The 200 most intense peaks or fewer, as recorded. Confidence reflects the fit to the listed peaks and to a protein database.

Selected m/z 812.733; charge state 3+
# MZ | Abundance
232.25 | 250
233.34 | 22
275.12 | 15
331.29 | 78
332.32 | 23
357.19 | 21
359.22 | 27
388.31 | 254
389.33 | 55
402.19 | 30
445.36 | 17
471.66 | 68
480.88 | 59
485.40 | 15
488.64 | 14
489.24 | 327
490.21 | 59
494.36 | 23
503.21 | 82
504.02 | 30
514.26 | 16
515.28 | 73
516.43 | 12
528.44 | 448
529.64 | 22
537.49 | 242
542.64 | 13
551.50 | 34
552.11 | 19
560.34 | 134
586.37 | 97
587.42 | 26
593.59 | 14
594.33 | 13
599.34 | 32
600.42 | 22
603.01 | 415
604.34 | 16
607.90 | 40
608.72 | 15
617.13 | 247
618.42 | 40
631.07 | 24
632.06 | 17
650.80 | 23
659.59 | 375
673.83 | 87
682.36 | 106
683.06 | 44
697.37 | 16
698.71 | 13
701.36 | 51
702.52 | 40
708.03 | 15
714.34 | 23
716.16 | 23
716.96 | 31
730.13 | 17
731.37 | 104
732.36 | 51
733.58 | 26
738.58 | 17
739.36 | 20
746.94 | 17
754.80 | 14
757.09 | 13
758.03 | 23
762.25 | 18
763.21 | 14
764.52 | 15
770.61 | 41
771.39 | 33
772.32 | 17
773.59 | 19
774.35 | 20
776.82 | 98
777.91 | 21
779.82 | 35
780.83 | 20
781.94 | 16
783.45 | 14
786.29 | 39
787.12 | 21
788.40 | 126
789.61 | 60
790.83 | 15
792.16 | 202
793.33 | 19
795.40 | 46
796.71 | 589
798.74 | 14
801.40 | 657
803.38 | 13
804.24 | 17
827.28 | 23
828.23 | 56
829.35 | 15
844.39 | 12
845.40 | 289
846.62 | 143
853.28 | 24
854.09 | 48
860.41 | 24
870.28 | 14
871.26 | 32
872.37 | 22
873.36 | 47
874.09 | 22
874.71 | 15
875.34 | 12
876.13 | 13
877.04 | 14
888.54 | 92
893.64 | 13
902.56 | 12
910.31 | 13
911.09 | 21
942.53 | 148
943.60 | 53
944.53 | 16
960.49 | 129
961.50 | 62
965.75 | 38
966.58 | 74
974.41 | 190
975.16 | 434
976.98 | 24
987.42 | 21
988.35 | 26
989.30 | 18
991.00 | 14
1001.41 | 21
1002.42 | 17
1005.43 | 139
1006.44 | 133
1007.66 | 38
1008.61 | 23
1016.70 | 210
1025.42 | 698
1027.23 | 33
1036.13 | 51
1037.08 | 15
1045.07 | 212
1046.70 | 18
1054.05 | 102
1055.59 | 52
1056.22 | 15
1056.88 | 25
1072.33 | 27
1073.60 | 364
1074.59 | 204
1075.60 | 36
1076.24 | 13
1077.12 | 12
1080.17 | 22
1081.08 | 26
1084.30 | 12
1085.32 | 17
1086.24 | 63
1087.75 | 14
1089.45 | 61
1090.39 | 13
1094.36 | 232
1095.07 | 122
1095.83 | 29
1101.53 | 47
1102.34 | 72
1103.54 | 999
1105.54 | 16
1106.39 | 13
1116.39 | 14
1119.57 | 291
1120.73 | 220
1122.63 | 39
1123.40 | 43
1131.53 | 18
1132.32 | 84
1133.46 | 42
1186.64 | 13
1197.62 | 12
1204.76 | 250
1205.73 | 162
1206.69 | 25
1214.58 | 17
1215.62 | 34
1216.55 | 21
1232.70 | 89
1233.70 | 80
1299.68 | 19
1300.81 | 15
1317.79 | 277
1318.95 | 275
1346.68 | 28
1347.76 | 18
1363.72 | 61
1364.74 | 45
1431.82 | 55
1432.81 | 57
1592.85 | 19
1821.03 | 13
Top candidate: (tmt)-TALADGDSIMINC(cam)GGNQTGVGR
Assignment confidence: 0.99
Also possible: none
Intensity explained: 52%; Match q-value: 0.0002; Protein match: HECT E3 ubiquitin ligase (PAPYR_11101, A0ABQ8U8Q8); Location: 2831-2852; Species: Paratrimastix pyriformis
Fragment assignments: 232.25 (y2) | 388.31 (y4) | 389.33 (y4 isotope) | 489.24 (y5) | 490.21 (y5 isotope) | 503.21 (y10^2) | 537.49 (b9^2) | 560.34 (y11^2) | 586.37 (b4) | 587.42 (b4 isotope) | 603.01 (b10^2) | 617.13 (y12^2) | 659.59 (b11^2) | 682.36 (y13^2) | 731.37 (y7) | 732.36 (y7 isotope) | 788.40 (y8) | 796.71 (b13^2) | 845.40 (y9) | 942.53 (b8-H2O) | 943.60 (b8-H2O isotope) | 960.49 (b8) | 974.41 (b17^2) | 1005.43 (y10) | 1025.42 (b18^2) | 1055.59 (b9-H2O) | 1073.60 (b9) | 1074.59 (b9 isotope) | 1094.36 (b20-H2O^2) | 1101.53 (y11-H2O) | 1119.57 (y11) | 1120.73 (y11 isotope) | 1204.76 (b10) | 1205.73 (b10 isotope) | 1215.62 (y12-NH3) | 1216.55 (y12-NH3 isotope) | 1232.70 (y12) | 1233.70 (y12 isotope) | 1317.79 (b11) | 1318.95 (b11 isotope) | 1346.68 (y13-NH3) | 1347.76 (y13-NH3 isotope) | 1363.72 (y13) | 1364.74 (y13 isotope) | 1431.82 (b12) | 1432.81 (b12 isotope)

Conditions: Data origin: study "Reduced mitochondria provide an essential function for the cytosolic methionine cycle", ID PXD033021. Species: Paratrimastix pyriformis. Recorded for this sample: material: cells; tmt channels: differential centrifugation subcellular fractions (LOPIT). Enzymatic digestion was performed using trypsin. These are CID spectra acquired on Orbitrap Fusion. MS2 resolution: low (0.5 m/z tolerance).